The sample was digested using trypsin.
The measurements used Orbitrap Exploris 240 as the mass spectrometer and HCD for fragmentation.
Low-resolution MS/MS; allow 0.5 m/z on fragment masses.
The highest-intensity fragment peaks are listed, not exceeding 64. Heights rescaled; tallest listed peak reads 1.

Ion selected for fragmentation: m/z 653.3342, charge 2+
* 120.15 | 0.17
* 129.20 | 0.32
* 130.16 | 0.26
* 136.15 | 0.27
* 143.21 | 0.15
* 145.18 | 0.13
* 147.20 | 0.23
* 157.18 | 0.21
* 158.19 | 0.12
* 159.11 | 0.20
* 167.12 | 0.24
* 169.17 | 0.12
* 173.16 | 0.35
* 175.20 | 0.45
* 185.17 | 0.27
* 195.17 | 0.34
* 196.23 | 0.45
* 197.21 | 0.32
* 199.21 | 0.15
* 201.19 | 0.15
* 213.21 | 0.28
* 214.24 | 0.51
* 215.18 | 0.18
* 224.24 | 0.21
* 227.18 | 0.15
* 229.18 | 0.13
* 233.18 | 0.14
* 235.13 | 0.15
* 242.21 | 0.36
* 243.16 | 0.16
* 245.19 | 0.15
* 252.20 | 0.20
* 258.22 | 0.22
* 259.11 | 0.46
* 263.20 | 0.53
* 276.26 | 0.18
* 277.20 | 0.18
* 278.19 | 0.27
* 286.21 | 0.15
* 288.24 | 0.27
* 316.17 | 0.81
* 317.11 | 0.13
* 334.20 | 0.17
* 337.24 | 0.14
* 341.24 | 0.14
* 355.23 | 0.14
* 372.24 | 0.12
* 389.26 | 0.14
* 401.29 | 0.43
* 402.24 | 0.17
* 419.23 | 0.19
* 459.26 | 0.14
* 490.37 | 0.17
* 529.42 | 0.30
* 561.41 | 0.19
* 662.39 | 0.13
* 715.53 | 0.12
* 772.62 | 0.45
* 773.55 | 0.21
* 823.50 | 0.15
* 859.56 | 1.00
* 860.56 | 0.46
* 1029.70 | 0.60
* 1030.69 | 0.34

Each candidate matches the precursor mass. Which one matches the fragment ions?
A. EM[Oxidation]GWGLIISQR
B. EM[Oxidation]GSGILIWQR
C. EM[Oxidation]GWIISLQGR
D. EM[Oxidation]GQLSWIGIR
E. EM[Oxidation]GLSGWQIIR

The answer is E, EM[Oxidation]GLSGWQIIR. In terms of matched b and y ions, the counts are 4 for A, 5 for B, 5 for C, 6 for D and 10 for E.

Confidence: very strong, 99%
Peak identities:
- 157.18: y_1-H2O
- 159.11: immonium W
- 175.20: y_1
- 259.11: b_2-H2O
- 277.20: b_2
- 288.24: y_2
- 316.17: b_3-H2O
- 334.20: b_3
- 401.29: y_3
- 419.23: a_4
- 529.42: y_4
- 715.53: y_5
- 772.62: y_6
- 773.55: y_6 13C
- 859.56: y_7
- 860.56: y_7 13C
- 1029.70: y_9
- 1030.69: y_9 13C